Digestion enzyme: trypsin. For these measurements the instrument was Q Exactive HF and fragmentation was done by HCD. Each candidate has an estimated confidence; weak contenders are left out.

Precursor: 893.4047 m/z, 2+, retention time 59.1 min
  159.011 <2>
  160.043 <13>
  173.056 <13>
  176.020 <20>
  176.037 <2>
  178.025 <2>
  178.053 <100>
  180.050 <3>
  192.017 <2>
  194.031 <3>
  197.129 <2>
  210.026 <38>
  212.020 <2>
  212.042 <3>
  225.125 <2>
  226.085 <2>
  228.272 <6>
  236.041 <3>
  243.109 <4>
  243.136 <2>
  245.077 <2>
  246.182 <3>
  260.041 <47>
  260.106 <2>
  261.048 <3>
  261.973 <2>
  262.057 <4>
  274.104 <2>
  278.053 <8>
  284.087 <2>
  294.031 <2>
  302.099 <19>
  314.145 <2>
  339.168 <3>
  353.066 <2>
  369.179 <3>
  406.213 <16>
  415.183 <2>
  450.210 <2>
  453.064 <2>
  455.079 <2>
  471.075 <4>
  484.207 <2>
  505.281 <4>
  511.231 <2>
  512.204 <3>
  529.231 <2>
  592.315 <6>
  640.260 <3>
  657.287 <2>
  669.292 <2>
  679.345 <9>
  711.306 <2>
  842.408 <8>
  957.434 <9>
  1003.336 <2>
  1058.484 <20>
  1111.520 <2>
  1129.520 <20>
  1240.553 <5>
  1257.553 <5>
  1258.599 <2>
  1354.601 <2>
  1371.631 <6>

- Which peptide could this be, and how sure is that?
  GDELNQATDYSSVC(+57.02)VK, probability 99%

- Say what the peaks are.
  246.182: y2
406.213: y3
505.281: y4
592.315: y5
679.345: y6
842.408: y7
957.434: y8
1058.484: y9
1129.520: y10
1371.631: y12
173.056: b2
302.099: b3
415.183: b4
529.231: b5
657.287: b6
1111.520: y10-18
1240.553: y11-17
1354.601: y12-17
284.087: b3-18
512.204: b5-17
640.260: b6-17
274.104: a3
314.145: int(NQA)

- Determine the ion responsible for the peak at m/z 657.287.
  m/z 657.287 is identified as b6, representing the first 6 residues (GDELNQ), charge 1+.

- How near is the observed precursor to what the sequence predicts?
  The error is +3.4 ppm relative to the theoretical m/z of 893.4016.

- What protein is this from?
  Kielin/chordin-like protein isoform X1 (LOC112466885, A0A6J1R7I0, Temnothorax curvispinosus), residues 290 to 305; the same sequence is also encoded elsewhere (other genes: 1).

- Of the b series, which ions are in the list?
  b2, b3, b4, b5 and b6.